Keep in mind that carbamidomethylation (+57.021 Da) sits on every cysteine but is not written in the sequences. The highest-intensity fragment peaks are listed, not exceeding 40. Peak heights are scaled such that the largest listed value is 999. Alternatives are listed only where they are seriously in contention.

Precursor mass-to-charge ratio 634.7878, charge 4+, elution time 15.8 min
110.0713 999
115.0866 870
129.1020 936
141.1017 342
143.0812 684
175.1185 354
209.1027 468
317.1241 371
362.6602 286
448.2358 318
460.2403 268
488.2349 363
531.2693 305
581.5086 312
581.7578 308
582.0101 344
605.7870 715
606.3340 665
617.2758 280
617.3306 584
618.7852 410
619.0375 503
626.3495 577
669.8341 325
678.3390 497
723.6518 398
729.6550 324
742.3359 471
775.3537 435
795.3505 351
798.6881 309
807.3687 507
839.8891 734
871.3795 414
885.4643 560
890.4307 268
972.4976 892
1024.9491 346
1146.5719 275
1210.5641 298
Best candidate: unidentified
Observed mass: 2535.122 Da

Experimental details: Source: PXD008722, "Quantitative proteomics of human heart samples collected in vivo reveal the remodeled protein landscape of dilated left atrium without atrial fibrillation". Organism of origin: Homo sapiens. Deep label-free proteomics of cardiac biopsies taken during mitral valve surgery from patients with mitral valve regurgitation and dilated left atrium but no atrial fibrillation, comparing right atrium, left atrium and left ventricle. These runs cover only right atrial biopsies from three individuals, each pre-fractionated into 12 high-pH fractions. Conditions of this sample: material: right atrium biopsy; clinical group: mitral valve regurgitation; fraction: 3. Digestion enzyme: trypsin. Spectra from Q Exactive, fragmentation method HCD.